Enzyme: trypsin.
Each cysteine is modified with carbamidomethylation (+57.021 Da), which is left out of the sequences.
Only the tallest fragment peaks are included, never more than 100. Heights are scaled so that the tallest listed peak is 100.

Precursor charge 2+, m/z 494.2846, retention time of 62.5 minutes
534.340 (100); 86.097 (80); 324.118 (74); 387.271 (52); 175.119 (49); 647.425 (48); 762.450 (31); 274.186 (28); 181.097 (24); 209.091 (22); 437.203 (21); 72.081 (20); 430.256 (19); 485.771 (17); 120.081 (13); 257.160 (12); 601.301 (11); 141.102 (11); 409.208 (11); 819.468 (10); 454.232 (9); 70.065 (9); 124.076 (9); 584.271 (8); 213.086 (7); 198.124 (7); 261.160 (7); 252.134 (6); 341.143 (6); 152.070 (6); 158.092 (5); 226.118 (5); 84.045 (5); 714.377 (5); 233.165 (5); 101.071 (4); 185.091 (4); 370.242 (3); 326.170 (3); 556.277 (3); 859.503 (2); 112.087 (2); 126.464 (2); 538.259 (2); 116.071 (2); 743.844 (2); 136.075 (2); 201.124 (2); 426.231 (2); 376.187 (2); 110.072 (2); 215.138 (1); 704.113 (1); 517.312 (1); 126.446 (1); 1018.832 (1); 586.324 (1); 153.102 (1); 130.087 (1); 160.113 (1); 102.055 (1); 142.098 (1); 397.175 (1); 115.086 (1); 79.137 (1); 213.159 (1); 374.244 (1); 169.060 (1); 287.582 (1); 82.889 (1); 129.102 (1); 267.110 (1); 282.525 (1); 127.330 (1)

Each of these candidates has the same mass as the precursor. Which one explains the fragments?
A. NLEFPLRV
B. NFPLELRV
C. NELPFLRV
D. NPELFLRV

D, i.e. NPELFLRV. b and y ions matched in the spectrum: 4 for A, 4 for B, 6 for C and 8 for D.

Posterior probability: 0.90
Peak identities: {"70.065": "Imm-P", "72.081": "Imm-V", "84.045": "Imm-E-18", "86.097": "Imm-L/I", "102.055": "Imm-E", "112.087": "Imm-R-17", "120.081": "Imm-F", "233.165": "LF-28 internal", "257.160": "y2-17", "261.160": "LF internal", "274.186": "y2", "324.118": "b3-17", "341.143": "b3", "370.242": "y3-17", "374.244": "LFL internal", "387.271": "y3", "426.231": "a4", "437.203": "b4-17", "454.232": "b4", "485.771": "prec-17^2", "517.312": "y4-17", "534.340": "y4", "584.271": "b5-17", "601.301": "b5", "647.425": "y5", "714.377": "b6"}